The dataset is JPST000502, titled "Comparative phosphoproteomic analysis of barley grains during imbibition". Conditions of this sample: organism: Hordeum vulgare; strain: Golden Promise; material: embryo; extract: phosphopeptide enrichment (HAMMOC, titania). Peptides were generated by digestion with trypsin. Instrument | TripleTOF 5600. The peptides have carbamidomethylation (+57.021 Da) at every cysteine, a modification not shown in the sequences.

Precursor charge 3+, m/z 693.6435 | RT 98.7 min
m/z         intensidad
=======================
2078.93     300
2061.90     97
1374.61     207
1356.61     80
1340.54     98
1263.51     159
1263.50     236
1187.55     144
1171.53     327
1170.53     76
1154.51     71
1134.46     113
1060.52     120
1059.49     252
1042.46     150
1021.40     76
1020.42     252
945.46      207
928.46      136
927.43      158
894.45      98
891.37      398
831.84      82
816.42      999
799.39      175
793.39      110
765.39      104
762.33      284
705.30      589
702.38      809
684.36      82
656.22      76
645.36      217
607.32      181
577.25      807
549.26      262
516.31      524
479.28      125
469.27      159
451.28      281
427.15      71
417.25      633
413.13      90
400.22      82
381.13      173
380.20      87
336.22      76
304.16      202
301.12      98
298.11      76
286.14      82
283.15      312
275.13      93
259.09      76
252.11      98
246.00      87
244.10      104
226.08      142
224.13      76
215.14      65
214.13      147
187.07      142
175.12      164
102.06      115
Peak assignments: y1 (175.12), internal GE (187.07), b2 (214.13), internal EN-18 (226.08), internal EN (244.10), internal EE (259.09), b3-98 (283.15), internal GEV (286.14), y2 (304.16), b4-98 (380.20), b3 (381.13), y3-17 (400.22), y3 (417.25), b5-98 (479.28), y4 (516.31), a5 (549.26), b5 (577.25), b6-98 (607.32), y5 (645.36), y6-18 (684.36), y6 (702.38), b6 (705.30), b7 (762.33), b8-98 (793.39), y7-17 (799.39), y7 (816.42), b15^2 (831.84), b8 (891.37), y8 (945.46), b9 (1020.42), y9-17 (1042.46), y9 (1059.49), b10 (1134.46), y10-18 (1170.53), y10-17 (1171.53), b11 (1263.50), y12-18 (1356.61), y12 (1374.61), precursor (2078.93)
Sequences that fit:
  RGS[Phospho]PVQGEENENGEVLER, confident
Modified residues: phosphorylation on S3; Molecular formula: C80H132N27O36P; Theoretical neutral mass: 2077.9066 Da; Error: +1.0 ppm; Intensity explained: 79%; Backbone bonds with an ion: 15 of 17; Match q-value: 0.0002; Observed mass: 2077.909 Da; Stretches of unproven order: R1-G2, P4-V5